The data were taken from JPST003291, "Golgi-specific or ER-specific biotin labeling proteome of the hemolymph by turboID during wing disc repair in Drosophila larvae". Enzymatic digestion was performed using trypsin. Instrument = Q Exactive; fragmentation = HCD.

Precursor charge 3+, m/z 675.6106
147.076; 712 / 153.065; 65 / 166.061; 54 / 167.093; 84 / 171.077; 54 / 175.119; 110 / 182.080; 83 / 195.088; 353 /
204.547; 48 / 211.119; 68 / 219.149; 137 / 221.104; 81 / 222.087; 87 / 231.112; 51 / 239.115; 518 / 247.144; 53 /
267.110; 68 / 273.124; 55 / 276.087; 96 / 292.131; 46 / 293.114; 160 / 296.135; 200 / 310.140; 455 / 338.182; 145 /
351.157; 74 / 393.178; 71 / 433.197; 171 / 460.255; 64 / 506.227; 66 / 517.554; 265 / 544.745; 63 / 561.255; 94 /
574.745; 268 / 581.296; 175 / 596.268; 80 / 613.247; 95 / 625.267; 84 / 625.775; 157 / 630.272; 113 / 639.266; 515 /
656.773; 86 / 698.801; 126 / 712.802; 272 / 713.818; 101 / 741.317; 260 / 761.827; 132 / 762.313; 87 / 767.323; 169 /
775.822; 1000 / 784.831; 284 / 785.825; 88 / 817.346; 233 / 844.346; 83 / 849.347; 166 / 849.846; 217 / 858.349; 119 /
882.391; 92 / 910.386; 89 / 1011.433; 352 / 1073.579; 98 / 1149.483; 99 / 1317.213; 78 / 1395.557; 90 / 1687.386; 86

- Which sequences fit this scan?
  THGHGQTYEHEFGSM(ox)YQ (prob. 0.98)

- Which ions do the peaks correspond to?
  y1+ at 147.076 | internal HG-CO at 167.093 | internal HG at 195.088 | a2+ at 211.119 | b2-H2O+ at 221.104 | b2+ at 239.115 | internal EH at 267.110 | y2-H2O+ at 292.131 | y2-NH3+ at 293.114 | b3+ at 296.135 | y2+ at 310.140 | b7-H2O++ at 351.157 | y3-CH4SO+ at 393.178 | b4+ at 433.197 | b9++ at 506.227 | b10++ at 574.745 | b11-H2O++ at 630.272 | b11++ at 639.266 | b12++ at 712.802 | b13++ at 741.317 | b14-H2O++ at 775.822 | b14++ at 784.831 | b15-H2O++ at 849.347 | b15-NH3++ at 849.846 | b15++ at 858.349 | b8+ at 882.391 | b9+ at 1011.433

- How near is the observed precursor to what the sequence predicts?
  The calculated m/z comes out at 675.6112, for an error of -0.9 ppm.

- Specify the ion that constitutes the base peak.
  That's b14-H2O++ at m/z 775.822, in other words the first 14 residues (THGHGQTYEHEFGS), charge 2+ after loss of water.

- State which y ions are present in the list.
  y1 and y2.